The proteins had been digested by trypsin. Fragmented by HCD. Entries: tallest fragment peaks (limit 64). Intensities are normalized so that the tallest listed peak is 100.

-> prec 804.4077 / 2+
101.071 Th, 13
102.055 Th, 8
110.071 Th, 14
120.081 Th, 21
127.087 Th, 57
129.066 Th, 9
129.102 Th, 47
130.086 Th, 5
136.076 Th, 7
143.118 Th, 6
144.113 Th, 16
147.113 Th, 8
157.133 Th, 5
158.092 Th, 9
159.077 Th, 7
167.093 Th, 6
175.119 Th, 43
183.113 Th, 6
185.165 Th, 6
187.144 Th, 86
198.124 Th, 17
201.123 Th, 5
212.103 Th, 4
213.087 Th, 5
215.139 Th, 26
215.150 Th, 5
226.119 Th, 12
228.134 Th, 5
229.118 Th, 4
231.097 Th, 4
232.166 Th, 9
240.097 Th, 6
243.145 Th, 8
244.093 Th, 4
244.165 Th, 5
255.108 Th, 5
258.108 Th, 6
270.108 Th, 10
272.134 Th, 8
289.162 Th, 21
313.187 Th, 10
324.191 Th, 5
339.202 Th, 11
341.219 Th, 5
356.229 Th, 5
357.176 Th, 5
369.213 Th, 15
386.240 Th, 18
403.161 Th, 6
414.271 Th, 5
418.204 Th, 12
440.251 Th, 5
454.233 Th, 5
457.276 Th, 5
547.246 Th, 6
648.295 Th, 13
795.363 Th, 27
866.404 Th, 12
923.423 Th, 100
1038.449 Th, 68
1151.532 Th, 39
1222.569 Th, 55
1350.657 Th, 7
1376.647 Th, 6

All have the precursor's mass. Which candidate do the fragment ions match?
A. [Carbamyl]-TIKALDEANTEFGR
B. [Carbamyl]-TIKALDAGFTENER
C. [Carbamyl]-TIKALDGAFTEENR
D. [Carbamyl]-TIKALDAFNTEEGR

Best fit: C
Count the b and y ions that match: 9 for A, 12 for B, 14 for C and 9 for D.

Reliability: probable
Identified fragments:
101.07 GA-CO internal
102.06 imm E
120.08 imm F
129.07 GA internal
158.09 y1-NH3
175.12 y1
201.12 LD-CO internal
213.09 TE-H2O internal
229.12 LD internal
231.10 TE internal
244.09 EN internal
272.13 y2-NH3
289.16 y2
357.18 ALDG internal
369.21 b3-NH3
386.24 b3
418.20 y3
440.25 b4-NH3
457.28 b4
547.25 y4
648.30 y5
795.36 y6
866.40 y7
923.42 y8
1038.45 y9
1151.53 y10
1222.57 y11
1350.66 y12